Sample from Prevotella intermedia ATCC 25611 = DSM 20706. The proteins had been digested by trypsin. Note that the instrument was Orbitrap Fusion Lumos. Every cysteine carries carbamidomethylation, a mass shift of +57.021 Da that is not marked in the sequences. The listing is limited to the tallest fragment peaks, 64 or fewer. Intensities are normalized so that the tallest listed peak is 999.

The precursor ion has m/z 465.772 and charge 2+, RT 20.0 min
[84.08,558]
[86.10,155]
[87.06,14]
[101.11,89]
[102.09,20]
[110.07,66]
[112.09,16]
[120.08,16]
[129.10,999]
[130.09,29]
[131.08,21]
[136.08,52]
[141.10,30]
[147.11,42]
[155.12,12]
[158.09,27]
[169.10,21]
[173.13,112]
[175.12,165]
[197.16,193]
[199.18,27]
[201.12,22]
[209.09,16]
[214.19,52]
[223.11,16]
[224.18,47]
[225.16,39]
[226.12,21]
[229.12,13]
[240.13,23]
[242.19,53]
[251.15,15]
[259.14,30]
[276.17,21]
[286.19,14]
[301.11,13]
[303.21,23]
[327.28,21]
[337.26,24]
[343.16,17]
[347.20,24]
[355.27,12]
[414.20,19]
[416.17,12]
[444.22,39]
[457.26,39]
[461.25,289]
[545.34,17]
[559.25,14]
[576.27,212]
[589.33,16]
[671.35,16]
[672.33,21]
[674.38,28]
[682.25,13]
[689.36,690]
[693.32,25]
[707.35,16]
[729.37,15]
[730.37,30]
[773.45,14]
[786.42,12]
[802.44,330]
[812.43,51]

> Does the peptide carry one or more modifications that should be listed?
No reportable modification.

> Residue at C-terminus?
R = arginine.

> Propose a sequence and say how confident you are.
KIIDNATR (confident)

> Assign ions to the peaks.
{"84.08": "immonium K-NH3", "86.10": "immonium L/I", "87.06": "immonium N", "101.11": "a1", "112.09": "immonium R-NH3", "158.09": "y1-NH3", "175.12": "y1", "201.12": "internal ID-CO", "214.19": "a2", "224.18": "b2-H2O", "225.16": "b2-NH3", "229.12": "internal ID", "242.19": "b2", "259.14": "y2-NH3", "276.17": "y2", "301.11": "internal DNA", "327.28": "a3", "337.26": "b3-H2O", "343.16": "internal IDN", "347.20": "y3", "355.27": "b3", "414.20": "internal IDNA", "444.22": "y4-NH3", "457.26": "prec-NH3^2+", "461.25": "y4", "559.25": "y5-NH3", "576.27": "y5", "671.35": "y6-H2O", "672.33": "y6-NH3", "689.36": "y6", "802.44": "y7"}

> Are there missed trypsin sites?
Total missed: 1 (after K1).

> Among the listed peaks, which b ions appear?
b2 and b3.

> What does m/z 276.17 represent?
m/z 276.17 is identified as y2, representing the last 2 residues (TR), charge 1+.